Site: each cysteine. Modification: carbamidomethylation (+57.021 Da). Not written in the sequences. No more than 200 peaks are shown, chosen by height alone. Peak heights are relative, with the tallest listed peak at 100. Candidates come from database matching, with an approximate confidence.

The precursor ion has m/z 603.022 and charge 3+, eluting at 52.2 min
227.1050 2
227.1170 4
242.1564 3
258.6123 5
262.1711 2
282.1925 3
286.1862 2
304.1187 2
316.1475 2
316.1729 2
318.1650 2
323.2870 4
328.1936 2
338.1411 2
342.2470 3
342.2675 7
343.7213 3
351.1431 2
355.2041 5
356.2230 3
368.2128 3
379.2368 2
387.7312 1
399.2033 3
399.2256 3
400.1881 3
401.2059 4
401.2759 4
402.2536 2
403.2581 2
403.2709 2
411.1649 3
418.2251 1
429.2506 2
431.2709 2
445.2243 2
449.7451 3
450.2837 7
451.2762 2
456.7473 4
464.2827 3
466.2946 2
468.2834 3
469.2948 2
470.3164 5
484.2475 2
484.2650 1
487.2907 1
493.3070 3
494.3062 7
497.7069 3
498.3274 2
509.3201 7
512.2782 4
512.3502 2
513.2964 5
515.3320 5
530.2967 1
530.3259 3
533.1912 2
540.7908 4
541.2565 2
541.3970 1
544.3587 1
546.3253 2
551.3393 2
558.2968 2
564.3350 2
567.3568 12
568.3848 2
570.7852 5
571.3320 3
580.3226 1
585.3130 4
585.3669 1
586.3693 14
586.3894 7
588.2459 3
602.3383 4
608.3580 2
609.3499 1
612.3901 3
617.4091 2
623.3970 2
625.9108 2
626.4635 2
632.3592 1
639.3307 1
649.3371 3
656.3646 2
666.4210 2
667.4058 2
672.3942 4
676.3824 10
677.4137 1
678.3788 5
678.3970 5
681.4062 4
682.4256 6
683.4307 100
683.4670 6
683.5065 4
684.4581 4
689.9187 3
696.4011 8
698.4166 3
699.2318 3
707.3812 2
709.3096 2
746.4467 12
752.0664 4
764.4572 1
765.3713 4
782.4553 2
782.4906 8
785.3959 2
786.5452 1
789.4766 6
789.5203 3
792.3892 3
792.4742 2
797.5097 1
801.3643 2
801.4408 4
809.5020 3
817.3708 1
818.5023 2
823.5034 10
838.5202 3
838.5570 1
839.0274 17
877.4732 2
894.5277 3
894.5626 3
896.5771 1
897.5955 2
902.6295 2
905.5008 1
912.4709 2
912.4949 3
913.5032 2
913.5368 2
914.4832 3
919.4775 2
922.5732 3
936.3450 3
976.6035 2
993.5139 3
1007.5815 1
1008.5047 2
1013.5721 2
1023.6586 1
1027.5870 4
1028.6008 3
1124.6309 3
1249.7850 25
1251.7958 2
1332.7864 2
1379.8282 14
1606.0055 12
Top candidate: MALIEPEKLVPALQVR - 99%
Bond coverage: 11 of 15; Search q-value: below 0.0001; Order taken from the database: A2-L3, P6-E7, Q14-R16
Interpreted peaks: 402.2536 [y3 +QVR], 515.3320 [y4 +L], 586.3693 [y5 +A], 683.4307 [y6 +P], 782.4906 [y7 +V], 1023.6586 [y9 +KL], 512.3502 [y9++], 1249.7850 [y11 +PE], 689.9187 [y12++ +E], 746.4467 [y13++ +I], 838.5202 [y15++ +AL], 316.1729 [b3 +MAL], 429.2506 [b4 +I], 558.2968 [b5 +E], 912.4949 [b8 +PEK], 456.7473 [b8++], 513.2964 [b9++ +L], 1124.6309 [b10 +V], 681.4062 [y12-NH3++], 1007.5815 [b9-H2O], 356.2230 [int LIE], 468.2834 [int PEKL], 567.3568 [int PEKLV], 913.5032 [b8 iso1]

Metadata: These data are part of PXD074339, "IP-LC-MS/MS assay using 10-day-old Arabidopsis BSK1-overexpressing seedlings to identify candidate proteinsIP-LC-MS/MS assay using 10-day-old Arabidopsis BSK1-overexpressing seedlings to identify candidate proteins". Taxon: Arabidopsis thaliana. Digest: trypsin. Instrument: timsTOF Pro; fragmentation: CID.